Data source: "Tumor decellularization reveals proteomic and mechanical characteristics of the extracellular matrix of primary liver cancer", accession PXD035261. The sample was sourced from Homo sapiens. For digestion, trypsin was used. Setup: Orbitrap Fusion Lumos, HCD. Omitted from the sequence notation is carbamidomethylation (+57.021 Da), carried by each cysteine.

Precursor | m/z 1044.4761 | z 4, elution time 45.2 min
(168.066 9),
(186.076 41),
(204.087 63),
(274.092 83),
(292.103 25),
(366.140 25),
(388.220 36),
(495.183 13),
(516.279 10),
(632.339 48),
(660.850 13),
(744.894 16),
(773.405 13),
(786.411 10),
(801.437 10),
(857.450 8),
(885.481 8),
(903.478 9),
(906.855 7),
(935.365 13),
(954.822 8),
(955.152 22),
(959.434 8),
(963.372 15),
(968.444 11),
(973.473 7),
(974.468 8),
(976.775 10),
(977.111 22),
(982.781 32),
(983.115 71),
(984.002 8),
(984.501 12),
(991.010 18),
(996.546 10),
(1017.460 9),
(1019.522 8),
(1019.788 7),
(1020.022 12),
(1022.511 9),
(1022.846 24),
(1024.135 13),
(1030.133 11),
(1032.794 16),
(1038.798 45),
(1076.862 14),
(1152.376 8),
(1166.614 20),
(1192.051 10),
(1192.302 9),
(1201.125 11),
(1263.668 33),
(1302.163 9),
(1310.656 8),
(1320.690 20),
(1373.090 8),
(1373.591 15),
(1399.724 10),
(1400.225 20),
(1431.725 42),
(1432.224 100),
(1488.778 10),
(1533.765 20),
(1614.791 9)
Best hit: no confident match
Neutral mass: 4173.875 Da